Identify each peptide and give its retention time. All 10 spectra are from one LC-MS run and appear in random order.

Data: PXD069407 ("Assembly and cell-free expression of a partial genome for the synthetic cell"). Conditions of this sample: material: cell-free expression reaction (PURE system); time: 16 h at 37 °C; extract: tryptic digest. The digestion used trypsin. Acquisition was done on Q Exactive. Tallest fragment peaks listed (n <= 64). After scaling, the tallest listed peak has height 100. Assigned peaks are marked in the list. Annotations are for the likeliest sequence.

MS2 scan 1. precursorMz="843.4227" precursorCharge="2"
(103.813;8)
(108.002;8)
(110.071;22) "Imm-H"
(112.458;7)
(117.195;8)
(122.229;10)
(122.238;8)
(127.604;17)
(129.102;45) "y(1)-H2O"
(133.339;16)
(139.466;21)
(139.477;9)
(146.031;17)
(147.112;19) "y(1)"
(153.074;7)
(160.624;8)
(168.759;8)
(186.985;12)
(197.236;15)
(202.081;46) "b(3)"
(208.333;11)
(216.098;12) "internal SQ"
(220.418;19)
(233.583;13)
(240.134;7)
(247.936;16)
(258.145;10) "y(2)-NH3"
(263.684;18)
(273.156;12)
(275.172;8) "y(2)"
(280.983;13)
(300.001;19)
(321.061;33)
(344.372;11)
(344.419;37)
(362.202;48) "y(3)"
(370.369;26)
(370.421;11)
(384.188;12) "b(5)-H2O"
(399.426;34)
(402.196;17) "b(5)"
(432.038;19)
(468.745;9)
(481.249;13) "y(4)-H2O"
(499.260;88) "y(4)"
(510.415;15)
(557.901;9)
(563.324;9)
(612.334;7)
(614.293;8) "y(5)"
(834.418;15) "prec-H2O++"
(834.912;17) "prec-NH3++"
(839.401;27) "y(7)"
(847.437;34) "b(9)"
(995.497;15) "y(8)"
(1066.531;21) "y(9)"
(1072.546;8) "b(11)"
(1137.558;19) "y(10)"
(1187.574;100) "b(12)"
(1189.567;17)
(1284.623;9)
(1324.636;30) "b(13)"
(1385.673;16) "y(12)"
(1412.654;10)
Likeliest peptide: SGGVTFAARPQDHSQK, probability 0.99
Recorded at 37.4 min

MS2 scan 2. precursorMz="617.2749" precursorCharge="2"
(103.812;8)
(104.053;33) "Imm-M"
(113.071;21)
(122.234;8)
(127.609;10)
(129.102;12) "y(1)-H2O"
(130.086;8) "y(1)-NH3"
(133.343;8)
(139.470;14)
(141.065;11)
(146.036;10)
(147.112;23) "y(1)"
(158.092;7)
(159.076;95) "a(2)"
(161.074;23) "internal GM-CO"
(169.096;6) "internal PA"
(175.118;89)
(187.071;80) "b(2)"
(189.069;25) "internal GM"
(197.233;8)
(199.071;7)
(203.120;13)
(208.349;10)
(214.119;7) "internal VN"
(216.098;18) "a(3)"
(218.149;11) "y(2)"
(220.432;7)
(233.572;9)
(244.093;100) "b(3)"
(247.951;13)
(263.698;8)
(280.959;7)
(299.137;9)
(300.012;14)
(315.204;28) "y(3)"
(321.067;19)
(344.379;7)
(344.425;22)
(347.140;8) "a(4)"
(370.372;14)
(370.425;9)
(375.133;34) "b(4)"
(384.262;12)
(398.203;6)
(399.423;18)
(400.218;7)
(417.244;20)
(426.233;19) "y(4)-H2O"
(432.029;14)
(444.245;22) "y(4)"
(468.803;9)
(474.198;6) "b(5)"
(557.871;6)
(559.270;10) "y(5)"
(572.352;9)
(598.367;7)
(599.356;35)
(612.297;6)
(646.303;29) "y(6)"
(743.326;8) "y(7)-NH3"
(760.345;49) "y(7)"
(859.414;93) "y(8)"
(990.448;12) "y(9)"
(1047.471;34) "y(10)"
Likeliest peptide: DAGMVNSDEPAK, probability 0.99
Recorded at 34.5 min

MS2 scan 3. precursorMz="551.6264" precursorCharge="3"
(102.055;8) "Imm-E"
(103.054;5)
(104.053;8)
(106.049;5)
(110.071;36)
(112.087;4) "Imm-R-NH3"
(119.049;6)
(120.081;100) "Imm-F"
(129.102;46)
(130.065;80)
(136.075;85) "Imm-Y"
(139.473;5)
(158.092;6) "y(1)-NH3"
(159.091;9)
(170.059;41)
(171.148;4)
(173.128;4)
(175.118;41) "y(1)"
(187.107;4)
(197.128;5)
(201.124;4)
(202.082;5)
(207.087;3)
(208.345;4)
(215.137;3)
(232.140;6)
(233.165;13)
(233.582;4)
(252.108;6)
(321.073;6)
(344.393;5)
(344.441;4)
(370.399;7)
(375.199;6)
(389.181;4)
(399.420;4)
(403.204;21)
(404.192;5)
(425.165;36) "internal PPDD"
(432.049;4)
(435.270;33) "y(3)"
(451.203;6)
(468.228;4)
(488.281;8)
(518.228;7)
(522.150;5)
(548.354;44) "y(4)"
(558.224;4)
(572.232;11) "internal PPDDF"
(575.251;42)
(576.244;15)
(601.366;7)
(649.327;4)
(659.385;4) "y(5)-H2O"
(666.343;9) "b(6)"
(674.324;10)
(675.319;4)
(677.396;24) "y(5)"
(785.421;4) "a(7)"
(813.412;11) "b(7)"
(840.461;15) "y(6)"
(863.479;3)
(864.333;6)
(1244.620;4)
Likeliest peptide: KIPPDDFYELFLR, probability 0.99
Recorded at 108.1 min

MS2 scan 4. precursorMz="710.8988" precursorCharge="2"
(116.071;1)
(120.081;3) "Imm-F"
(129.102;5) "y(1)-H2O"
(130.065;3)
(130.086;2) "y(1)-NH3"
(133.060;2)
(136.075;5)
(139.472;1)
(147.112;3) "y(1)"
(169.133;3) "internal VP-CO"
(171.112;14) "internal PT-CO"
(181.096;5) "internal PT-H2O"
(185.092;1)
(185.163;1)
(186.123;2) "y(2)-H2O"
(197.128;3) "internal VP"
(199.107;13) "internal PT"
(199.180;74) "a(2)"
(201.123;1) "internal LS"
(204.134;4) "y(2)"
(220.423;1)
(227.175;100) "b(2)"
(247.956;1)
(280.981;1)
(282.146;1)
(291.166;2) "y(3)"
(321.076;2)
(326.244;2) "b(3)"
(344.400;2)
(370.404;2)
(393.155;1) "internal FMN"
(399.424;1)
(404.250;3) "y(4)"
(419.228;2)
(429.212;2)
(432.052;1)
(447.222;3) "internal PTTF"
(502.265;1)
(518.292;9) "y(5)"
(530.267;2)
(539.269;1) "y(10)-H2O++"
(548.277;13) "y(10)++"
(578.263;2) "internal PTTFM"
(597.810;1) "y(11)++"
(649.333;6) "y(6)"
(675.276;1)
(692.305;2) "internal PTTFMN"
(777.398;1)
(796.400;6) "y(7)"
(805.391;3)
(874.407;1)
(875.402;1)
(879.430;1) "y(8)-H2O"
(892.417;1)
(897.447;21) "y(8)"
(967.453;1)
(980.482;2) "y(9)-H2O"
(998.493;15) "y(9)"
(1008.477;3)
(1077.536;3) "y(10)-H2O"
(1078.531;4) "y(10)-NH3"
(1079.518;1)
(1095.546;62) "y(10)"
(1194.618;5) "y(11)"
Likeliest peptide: LLVPTTFMNLSGK, probability 0.99
Recorded at 106.0 min

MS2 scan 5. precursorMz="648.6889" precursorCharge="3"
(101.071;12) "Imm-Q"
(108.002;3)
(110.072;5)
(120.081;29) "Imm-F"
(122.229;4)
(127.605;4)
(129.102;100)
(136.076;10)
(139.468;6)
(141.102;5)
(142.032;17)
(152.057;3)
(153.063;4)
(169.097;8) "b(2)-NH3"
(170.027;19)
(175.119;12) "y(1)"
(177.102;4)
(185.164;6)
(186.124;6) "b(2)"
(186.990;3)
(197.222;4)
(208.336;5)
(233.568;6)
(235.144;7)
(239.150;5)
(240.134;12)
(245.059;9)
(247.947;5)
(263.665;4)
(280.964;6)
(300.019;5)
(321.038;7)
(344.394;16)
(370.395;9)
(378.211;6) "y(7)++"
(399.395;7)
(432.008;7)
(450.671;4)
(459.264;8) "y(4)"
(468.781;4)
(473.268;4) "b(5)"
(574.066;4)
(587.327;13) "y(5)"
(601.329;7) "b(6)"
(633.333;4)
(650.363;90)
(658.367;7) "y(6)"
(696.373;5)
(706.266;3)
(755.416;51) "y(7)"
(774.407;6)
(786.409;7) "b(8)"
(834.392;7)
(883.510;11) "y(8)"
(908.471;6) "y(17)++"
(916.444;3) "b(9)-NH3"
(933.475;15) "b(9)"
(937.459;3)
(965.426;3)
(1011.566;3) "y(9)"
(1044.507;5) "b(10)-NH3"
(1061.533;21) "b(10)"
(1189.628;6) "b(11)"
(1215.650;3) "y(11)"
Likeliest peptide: KGSSLQQGFQKPAQAVNR, probability 0.90
Recorded at 48.8 min

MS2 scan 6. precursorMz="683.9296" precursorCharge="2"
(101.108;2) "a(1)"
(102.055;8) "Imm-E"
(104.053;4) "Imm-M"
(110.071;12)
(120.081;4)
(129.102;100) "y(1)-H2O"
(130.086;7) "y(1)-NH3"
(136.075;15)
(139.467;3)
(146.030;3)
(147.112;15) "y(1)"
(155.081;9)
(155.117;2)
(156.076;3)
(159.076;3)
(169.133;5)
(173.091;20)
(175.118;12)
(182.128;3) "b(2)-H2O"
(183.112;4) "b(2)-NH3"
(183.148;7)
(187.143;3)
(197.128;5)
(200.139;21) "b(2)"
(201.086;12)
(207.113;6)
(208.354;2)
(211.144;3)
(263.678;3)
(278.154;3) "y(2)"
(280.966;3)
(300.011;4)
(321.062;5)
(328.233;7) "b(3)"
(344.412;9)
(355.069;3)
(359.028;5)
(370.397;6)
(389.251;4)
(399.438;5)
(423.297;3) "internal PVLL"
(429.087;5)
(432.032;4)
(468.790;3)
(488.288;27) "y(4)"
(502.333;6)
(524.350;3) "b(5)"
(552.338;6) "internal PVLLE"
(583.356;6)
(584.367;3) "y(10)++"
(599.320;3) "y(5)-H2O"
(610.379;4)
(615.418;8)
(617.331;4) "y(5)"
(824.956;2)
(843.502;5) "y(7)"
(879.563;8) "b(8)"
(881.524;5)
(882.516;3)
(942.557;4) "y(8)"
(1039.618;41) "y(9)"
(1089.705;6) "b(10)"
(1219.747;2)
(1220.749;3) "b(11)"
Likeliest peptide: KAKPVLLEPIMK, probability 0.99
Recorded at 72.1 min

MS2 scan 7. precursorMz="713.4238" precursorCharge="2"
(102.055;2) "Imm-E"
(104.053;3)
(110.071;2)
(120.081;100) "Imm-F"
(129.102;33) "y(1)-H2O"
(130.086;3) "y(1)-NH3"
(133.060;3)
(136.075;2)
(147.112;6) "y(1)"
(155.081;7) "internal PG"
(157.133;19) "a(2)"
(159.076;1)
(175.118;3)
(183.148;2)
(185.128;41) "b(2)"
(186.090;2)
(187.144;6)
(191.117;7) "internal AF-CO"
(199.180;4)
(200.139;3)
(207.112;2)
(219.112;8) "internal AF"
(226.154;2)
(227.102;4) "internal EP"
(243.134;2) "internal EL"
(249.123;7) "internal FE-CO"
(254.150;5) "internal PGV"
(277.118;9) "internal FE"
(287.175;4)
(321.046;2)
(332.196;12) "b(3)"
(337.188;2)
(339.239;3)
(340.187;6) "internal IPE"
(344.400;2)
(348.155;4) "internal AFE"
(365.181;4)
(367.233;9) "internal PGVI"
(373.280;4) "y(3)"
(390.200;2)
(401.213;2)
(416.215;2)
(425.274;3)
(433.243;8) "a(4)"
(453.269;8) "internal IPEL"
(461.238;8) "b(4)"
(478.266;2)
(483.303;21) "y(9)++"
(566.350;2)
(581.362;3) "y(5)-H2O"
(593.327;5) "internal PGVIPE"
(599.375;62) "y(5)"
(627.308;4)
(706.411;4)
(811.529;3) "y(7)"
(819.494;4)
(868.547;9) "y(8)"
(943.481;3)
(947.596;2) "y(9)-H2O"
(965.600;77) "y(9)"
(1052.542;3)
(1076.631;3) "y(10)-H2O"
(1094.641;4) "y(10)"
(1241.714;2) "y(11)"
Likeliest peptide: LAFEPGVIPELLK, probability 0.99
Recorded at 109.7 min

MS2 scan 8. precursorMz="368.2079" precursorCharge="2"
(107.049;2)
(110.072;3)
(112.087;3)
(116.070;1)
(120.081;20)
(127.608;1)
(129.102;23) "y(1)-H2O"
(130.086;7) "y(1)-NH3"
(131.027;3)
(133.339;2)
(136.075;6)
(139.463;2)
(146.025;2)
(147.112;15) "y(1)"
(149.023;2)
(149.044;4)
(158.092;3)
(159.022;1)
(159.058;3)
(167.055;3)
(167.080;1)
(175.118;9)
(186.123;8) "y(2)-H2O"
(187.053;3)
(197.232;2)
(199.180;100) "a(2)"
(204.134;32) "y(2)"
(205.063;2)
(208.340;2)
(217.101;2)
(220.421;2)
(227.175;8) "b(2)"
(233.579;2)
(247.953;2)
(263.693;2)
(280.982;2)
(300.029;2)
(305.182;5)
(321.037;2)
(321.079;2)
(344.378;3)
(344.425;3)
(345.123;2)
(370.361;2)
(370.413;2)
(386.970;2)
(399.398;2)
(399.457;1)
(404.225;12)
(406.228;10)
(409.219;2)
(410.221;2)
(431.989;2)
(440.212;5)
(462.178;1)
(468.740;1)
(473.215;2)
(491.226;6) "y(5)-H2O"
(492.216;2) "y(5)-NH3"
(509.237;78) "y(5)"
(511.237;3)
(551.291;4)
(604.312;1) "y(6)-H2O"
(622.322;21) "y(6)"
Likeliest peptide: LLAM(ox)SGK, probability 0.90
Recorded at 32.5 min

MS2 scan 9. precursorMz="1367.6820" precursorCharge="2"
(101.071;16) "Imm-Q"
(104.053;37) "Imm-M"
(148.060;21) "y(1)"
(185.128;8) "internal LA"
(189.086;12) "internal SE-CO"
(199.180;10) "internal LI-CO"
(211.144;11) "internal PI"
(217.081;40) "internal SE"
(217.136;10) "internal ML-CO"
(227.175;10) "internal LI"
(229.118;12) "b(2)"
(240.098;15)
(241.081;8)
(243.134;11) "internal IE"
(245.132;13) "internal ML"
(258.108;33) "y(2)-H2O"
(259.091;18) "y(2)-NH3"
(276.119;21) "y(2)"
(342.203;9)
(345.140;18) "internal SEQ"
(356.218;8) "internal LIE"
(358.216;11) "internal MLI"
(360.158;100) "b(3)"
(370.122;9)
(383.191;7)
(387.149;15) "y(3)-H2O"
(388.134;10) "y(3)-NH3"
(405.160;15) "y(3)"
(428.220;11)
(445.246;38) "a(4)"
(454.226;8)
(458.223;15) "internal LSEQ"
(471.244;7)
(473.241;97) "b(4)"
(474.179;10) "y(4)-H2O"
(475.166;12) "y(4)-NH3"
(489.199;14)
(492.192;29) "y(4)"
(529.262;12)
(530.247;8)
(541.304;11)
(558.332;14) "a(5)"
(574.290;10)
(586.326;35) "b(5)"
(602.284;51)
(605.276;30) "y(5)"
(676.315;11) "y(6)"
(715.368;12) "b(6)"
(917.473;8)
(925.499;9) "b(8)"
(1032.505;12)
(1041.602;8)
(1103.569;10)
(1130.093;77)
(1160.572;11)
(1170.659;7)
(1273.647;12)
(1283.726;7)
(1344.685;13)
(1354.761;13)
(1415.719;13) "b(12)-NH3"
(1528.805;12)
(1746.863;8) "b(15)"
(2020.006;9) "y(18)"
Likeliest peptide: LDMLIEPIIQEHQADQLAALSEQE, probability 0.99
Recorded at 108.7 min

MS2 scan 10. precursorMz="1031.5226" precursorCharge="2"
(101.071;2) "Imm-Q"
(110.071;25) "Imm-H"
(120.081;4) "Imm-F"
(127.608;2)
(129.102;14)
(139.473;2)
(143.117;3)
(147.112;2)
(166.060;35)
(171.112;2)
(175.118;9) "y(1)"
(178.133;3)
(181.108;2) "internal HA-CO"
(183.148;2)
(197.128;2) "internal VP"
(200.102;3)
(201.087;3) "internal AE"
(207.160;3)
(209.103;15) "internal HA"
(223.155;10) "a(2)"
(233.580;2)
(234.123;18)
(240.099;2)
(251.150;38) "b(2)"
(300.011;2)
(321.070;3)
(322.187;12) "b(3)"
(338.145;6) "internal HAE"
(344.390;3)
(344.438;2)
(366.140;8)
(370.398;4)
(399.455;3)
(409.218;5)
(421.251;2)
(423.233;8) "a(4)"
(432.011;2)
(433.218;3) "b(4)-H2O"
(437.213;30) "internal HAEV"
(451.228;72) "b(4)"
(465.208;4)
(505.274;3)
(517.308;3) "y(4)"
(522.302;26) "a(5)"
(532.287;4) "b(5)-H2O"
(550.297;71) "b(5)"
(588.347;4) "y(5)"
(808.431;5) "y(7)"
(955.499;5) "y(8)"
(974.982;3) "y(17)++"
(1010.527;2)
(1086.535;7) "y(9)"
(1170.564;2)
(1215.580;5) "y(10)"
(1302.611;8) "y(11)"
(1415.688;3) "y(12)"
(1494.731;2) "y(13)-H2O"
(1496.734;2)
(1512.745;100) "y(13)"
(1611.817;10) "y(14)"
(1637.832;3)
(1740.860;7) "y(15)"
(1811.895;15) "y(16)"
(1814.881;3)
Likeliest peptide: IHAEVPLSEMFGYATQLR, probability 0.99
Recorded at 107.0 min